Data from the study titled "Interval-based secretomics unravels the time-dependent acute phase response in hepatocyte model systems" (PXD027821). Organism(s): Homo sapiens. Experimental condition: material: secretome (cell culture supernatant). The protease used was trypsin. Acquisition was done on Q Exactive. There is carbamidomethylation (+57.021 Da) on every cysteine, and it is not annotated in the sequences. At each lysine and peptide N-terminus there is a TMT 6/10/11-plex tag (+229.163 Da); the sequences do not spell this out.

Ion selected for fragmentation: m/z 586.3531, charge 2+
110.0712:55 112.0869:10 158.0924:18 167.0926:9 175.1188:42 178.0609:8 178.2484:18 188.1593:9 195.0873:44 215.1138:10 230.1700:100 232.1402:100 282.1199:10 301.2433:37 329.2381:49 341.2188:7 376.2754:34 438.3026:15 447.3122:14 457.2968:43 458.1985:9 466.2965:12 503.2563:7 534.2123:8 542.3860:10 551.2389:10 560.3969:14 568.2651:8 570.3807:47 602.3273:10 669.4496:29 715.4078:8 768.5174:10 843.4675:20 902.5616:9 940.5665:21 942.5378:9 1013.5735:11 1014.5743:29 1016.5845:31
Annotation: 175.12 is y1; 232.14 is y2; 503.26 is y5; 602.33 is y6; 715.41 is y7; 843.47 is y8; 329.24 is b1; 457.30 is b2; 570.38 is b3; 669.45 is b4; 768.52 is b5; 940.57 is b7; 158.09 is y1-NH3; 215.11 is y2-NH3; 301.24 is a1; 542.39 is a3; 341.22 is internal QLV; 112.09 is imm(R-NH3); 230.17 is tag ion
Peptide call: VQLVVGDGR
Confidence: 99%
Modified residues: only the fixed ones | Elemental formula: C48[13C]4H91N14[15N]O15 | Cleavages seen: 7 of 8 | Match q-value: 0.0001 | From protein: Protein-L-isoaspartate(D-aspartate) O-methyltransferase (PCMT1, P22061) | Precursor neutral mass: 1170.692 Da | Residues the ladder does not order: G6-D7